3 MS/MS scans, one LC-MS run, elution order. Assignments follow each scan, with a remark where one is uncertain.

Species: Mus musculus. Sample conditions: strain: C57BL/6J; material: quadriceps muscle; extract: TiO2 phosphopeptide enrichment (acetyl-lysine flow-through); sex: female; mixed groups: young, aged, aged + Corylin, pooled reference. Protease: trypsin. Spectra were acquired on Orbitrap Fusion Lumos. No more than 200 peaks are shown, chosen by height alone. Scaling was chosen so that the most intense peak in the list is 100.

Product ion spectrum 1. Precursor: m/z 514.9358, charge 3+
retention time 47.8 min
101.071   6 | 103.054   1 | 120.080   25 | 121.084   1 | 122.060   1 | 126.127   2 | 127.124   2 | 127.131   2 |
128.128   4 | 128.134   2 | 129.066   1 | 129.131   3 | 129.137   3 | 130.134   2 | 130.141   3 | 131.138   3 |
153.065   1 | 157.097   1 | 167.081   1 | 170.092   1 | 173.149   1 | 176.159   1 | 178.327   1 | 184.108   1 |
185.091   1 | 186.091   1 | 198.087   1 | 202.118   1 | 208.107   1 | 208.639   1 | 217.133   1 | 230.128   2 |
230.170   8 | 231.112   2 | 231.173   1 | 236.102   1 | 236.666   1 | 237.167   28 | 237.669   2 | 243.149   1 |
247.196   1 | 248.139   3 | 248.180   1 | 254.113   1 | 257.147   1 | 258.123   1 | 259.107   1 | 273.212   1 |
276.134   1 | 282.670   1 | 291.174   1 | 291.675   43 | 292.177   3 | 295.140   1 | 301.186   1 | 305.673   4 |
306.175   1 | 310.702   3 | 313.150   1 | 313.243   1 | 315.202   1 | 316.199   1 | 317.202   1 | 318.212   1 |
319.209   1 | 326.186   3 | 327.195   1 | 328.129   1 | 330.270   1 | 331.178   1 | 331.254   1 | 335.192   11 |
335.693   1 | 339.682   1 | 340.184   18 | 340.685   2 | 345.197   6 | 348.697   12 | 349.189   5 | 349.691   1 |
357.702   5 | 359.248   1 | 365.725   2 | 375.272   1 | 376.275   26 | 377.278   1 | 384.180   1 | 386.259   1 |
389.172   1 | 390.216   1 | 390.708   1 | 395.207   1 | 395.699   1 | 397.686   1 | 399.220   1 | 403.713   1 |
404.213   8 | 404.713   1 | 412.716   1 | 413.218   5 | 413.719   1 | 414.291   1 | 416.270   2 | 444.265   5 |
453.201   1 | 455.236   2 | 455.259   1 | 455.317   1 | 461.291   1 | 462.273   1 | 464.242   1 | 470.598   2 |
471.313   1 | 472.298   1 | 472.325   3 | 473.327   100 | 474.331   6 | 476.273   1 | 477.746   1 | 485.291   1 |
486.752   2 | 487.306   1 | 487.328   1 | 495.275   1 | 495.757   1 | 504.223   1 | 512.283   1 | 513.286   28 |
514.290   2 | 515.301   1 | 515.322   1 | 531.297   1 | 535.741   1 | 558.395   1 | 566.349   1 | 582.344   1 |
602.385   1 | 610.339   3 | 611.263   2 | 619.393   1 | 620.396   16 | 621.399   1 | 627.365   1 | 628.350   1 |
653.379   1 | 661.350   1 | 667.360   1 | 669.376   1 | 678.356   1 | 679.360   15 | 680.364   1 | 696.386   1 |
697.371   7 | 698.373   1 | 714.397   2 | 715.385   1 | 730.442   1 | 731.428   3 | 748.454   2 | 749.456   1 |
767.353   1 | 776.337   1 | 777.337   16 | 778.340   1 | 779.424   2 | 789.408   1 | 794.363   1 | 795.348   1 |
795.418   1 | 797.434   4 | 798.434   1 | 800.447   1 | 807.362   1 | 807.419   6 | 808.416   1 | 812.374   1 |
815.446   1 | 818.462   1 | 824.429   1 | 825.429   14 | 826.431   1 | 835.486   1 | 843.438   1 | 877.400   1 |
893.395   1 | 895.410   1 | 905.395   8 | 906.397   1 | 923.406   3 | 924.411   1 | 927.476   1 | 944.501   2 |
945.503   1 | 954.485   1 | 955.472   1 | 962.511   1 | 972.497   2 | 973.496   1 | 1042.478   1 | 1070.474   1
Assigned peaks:
473.327 y2
237.167 y2^2+
513.286 b3-H3PO4
376.275 y1
120.080 immonium F
620.396 y3
777.337 b5-H2O
825.429 b6-H3PO4
230.170 cleaved tag
905.395 b6-H2O
697.371 b5-H3PO4
101.071 immonium Q
345.197 b1
474.331 y2 isotope
444.265 b2
128.128 reporter
310.702 y3^2+
130.141 reporter
131.138 reporter
923.406 b6
129.131 reporter
129.137 reporter
731.428 y4-NH3
610.339 b4-H3PO4
248.139 internal QF-CO
128.134 reporter
126.127 reporter
972.497 b7-H3PO4
130.134 reporter
127.124 reporter
416.270 a2
237.669 y2^2+ isotope
611.263 b3
514.290 b3-H3PO4 isotope
748.454 y4
127.131 reporter
167.081 internal PS-H2O
826.431 b6-H3PO4 isotope
602.385 y3-H2O
778.340 b5-H2O isotope
621.399 y3 isotope
276.134 internal QF
906.397 b6-H2O isotope
377.278 y1 isotope
295.140 internal PSQ-H2O
313.150 internal PSQ
895.410 a6
1042.478 a7
121.084 immonium F isotope
795.348 b5
157.097 internal PS-CO
1070.474 b7
767.353 a5
455.317 y2-H2O
698.373 b5-H3PO4 isotope
818.462 y5-NH3
730.442 y4-H2O
924.411 b6 isotope
835.486 y5
185.091 internal PS
359.248 y1-NH3
749.456 y4 isotope
973.496 b7-H3PO4 isotope
231.173 cleaved tag isotope
Best candidate: [+229.1629]-DVS[+79.9663]PSQFPK[+229.1629] 99%
PTMs: a TMT 6/10/11-plex tag on the N-terminus, phosphorylation on S3 and a TMT 6/10/11-plex tag on K9
Intensity explained: 62%
Bond coverage: 8 of 8

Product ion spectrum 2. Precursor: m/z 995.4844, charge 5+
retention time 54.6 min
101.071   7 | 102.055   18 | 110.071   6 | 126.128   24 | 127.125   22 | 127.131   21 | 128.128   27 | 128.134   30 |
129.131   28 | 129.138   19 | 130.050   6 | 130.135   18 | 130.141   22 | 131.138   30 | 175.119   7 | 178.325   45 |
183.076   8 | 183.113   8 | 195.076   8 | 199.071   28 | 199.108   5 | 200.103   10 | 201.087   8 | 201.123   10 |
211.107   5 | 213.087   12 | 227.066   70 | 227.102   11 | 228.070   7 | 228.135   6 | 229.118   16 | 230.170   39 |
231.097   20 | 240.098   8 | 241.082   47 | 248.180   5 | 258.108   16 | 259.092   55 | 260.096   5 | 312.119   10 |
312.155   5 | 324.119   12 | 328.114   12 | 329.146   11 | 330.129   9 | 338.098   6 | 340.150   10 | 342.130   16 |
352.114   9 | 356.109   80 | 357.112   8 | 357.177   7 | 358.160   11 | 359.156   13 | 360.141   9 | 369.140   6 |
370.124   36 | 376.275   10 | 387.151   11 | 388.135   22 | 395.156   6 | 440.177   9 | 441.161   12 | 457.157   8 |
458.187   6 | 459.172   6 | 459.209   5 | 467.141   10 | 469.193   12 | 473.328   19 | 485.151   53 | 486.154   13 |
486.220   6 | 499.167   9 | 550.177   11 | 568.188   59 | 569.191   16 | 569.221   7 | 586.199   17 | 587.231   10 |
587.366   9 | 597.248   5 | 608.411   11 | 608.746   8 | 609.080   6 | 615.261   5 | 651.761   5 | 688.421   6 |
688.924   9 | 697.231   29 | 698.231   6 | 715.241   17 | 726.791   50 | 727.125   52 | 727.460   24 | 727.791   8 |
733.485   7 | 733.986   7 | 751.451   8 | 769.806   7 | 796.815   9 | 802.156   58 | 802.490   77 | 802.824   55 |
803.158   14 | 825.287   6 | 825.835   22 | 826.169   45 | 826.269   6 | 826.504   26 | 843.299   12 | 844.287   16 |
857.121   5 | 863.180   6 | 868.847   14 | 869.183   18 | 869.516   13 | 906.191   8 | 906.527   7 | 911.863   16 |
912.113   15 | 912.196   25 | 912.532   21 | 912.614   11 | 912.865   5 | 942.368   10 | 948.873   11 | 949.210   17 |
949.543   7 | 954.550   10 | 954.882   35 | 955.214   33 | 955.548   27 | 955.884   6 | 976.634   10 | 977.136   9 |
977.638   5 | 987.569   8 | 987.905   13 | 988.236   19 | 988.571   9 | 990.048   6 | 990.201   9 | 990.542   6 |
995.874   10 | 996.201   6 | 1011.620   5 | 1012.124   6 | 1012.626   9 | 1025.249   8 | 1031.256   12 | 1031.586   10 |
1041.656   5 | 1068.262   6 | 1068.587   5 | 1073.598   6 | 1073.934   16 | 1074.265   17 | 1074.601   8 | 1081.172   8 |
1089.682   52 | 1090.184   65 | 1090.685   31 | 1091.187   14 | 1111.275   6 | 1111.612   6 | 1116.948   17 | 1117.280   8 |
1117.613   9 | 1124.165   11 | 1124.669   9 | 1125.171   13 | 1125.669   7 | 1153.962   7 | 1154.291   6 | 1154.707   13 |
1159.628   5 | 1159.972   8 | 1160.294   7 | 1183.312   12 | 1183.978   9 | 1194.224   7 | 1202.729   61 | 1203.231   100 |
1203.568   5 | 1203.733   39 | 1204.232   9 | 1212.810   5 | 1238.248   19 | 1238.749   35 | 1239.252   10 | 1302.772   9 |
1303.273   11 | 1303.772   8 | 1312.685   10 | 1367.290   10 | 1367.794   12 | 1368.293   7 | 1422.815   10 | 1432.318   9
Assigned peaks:
1203.231 y15^2+ isotope
356.109 b3-H3PO4
802.490 y15^3+ isotope
227.066 b2-H3PO4
1090.184 y13^2+ isotope
1202.729 y15^2+
802.156 y15^3+
802.824 y15^3+ 2nd isotope
485.151 b4-H3PO4
1089.682 y13^2+
727.125 y13^3+ isotope
726.791 y13^3+
826.169 y16^3+ isotope
1203.733 y15^2+ 2nd isotope
230.170 cleaved tag
370.124 internal EEE-H2O
1238.749 y16^2+ isotope
1090.685 y13^2+ 2nd isotope
131.138 reporter
128.134 reporter
129.131 reporter
128.128 reporter
826.504 y16^3+ 2nd isotope
912.196 y18^3+ isotope
126.128 reporter
727.460 y13^3+ 2nd isotope
130.141 reporter
825.835 y16^3+
127.125 reporter
388.135 internal EEE
127.131 reporter
912.532 y18^3+ 2nd isotope
129.138 reporter
1238.248 y16^2+
473.328 y2
988.236 y20^3+ 2nd isotope
102.055 immonium E
869.183 y17^3+ isotope
130.135 reporter
715.241 b6-H3PO4
1074.265 y22^3+ 2nd isotope
586.199 b5-H3PO4
342.130 internal EET-H2O
1073.934 y22^3+ isotope
911.863 y18^3+
912.113 y10^2+
1091.187 y13^2+ 3rd isotope
868.847 y17^3+
803.158 y15^3+ 3rd isotope
987.905 y20^3+ isotope
869.516 y17^3+ 2nd isotope
486.154 b4-H3PO4 isotope
359.156 internal TEQ
1367.794 y18^2+ isotope
843.299 b7-H3PO4
912.614 y10^2+ isotope
608.411 y10^3+
358.160 internal VEE
1303.273 y17^2+ isotope
387.151 internal QEE
329.146 internal EAQ
1239.252 y16^2+ 2nd isotope
340.150 internal VEE-H2O
376.275 y1
942.368 b8-H3PO4
976.634 y11^2+
954.550 y19^3+
1422.815 y19-NH3^2+
1367.290 y18^2+
312.119 internal EEA-H2O
1204.232 y15^2+ 3rd isotope
1302.772 y17^2+
360.141 internal EET
988.571 y20^3+ 3rd isotope
977.136 y11^2+ isotope
330.129 internal EEA
1081.172 y13-NH3^2+
1074.601 y22^3+ 3rd isotope
1303.772 y17^2+ 2nd isotope
608.746 y10^3+ isotope
357.112 b3-H3PO4 isotope
987.569 y20^3+
727.791 y13^3+ 3rd isotope
101.071 immonium Q
228.070 b2-H3PO4 isotope
1194.224 y15-NH3^2+
733.986 y9^2+ isotope
1368.293 y18^2+ 2nd isotope
357.177 internal EQV
733.485 y9^2+
769.806 y14^3+
369.140 internal QEE-H2O
458.187 internal EEAQ
459.172 internal EEEA
609.080 y10^3+ 2nd isotope
486.220 internal EQVE
1073.598 y22^3+
977.638 y11^2+ 2nd isotope
912.865 y18^3+ 3rd isotope
1212.810 y7
Best candidate: [+42.0106]-S[+79.9663]DEETEQVEEEAQEEEVQEEAPEPEEK[+229.1629]PRPK[+229.1629]LTAPK[+229.1629] 99%
PTMs: acetylation on the N-terminus, phosphorylation on S1, a TMT 6/10/11-plex tag on K27, a TMT 6/10/11-plex tag on K31 and a TMT 6/10/11-plex tag on K36
Intensity explained: 65%
Bond coverage: 15 of 35

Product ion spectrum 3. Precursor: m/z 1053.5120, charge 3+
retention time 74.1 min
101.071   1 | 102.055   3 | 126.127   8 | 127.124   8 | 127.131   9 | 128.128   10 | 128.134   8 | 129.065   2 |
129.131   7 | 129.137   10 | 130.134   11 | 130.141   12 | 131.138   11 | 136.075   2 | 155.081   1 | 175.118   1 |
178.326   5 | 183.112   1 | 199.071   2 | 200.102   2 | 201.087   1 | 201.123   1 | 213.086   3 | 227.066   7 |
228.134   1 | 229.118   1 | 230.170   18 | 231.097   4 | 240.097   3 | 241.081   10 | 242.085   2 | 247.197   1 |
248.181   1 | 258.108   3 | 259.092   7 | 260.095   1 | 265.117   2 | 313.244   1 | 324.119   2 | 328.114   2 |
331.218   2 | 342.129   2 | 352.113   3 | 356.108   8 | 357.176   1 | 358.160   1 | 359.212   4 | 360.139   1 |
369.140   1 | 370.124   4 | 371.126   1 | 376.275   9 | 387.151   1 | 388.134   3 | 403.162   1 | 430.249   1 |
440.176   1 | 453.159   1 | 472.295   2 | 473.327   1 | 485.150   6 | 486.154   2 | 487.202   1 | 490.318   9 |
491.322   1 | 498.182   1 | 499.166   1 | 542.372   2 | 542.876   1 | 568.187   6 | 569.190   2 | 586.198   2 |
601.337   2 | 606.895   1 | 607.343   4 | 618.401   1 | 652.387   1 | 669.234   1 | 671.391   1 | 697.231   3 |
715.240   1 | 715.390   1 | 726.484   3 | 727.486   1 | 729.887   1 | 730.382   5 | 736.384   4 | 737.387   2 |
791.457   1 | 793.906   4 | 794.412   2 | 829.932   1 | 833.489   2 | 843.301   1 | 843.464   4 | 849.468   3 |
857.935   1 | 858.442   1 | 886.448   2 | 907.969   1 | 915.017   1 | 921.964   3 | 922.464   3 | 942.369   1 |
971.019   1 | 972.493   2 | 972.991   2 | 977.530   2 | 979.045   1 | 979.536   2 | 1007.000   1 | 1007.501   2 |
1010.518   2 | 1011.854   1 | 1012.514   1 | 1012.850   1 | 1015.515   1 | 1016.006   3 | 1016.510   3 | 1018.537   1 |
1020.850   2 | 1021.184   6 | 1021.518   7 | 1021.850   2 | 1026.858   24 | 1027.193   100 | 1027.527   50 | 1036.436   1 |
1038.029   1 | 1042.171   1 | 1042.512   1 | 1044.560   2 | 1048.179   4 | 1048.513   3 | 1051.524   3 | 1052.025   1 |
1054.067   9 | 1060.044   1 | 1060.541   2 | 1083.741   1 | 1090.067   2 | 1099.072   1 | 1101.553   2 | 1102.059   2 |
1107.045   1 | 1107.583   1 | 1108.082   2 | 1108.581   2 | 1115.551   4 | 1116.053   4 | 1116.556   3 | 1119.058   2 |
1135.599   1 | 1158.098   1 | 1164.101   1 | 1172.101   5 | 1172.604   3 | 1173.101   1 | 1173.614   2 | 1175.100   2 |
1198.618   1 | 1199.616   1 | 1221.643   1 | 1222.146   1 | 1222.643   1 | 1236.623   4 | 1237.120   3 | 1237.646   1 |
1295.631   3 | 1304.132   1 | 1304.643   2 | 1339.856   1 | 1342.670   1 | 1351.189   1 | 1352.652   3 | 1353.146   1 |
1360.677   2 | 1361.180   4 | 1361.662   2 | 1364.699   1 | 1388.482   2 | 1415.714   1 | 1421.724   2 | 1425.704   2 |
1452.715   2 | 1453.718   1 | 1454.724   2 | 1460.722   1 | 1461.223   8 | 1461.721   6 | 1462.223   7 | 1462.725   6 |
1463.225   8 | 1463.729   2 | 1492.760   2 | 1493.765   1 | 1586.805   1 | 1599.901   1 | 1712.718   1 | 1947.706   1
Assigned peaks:
230.170 cleaved tag
130.141 reporter
131.138 reporter
130.134 reporter
128.128 reporter
129.137 reporter
127.131 reporter
376.275 y1
490.318 y2
126.127 reporter
128.134 reporter
127.124 reporter
129.131 reporter
730.382 b4
843.464 b5
359.212 b1
793.906 b11^2+
102.055 immonium E
849.468 y5
922.464 b15^2+ isotope
921.964 b15^2+
472.295 b2
977.530 y6
886.448 b14^2+
972.991 b16^2+ isotope
601.337 b3
1007.501 b17-H3PO4^2+ isotope
331.218 a1
972.493 b16^2+
794.412 b11^2+ isotope
1020.850 precursor-H3PO4^3+
101.071 immonium Q
1007.000 b17-H3PO4^2+
858.442 b13^2+ isotope
1198.618 b8-NH3
1199.616 b8-NH3 isotope
491.322 y2 isotope
857.935 b13^2+
1586.805 b11
Best candidate: [+229.1629]-ELEEISERLEEAGGATS[+79.9663]AQVEMNK[+229.1629] 80% / [+229.1629]-ELEEISERLEEAGGAT[+79.9663]SAQVEMNK[+229.1629] 10%